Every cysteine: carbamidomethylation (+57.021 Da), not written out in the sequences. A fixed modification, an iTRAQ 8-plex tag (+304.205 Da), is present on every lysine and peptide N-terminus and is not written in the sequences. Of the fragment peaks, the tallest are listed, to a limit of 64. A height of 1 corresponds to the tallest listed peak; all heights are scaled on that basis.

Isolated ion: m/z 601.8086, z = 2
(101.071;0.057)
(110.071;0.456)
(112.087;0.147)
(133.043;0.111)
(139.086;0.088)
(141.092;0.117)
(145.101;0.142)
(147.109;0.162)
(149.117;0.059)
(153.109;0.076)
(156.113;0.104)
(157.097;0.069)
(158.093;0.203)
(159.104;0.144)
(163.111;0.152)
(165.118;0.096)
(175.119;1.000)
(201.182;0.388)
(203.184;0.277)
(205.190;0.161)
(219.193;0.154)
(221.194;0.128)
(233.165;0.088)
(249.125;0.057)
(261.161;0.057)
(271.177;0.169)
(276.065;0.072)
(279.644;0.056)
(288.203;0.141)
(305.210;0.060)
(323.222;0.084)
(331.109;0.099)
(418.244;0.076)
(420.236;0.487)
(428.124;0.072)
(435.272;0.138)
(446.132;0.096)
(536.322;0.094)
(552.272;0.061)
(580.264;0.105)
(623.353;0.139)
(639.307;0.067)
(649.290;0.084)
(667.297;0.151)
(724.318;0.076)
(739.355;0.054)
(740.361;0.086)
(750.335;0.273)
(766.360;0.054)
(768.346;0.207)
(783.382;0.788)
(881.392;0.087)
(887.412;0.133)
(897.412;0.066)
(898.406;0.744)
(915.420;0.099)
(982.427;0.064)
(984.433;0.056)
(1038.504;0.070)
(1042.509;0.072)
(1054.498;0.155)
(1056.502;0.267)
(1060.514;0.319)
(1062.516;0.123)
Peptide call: DCSTFLR (99%)
Modified residues: only the fixed ones
Precursor error: -3.5 ppm
Matched intensity: 46%
Cleavages seen: 6 of 6
Protein match: DNA-directed RNA polymerase subunit beta (POLR2B, A0A8C2P896)
Residues: 940-946
Order not shown by the fragments: none
Ion assignments: 175.119 is y1, 288.203 is y2, 435.272 is y3, 536.322 is y4, 623.353 is y5, 783.382 is y6, 420.236 is b1, 580.264 is b2, 667.297 is b3, 768.346 is b4, 915.420 is b5, 158.093 is y1-NH3, 271.177 is y2-NH3, 418.244 is y3-NH3, 766.360 is y6-NH3, 649.290 is b3-H2O, 750.335 is b4-H2O, 897.412 is b5-H2O, 552.272 is a2, 639.307 is a3, 233.165 is int. FL-CO, 249.125 is int. TF, 261.161 is int. FL, 112.087 is immonium R-NH3, 133.043 is immonium C(cam)

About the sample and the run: organism=Capra hircus. Sample details: strain: Anhui white goat; material: ovary; itraq mix: prepubertal and pubertal ovaries. The proteins were cleaved with trypsin. Measurements were performed with Q Exactive HF as the instrument.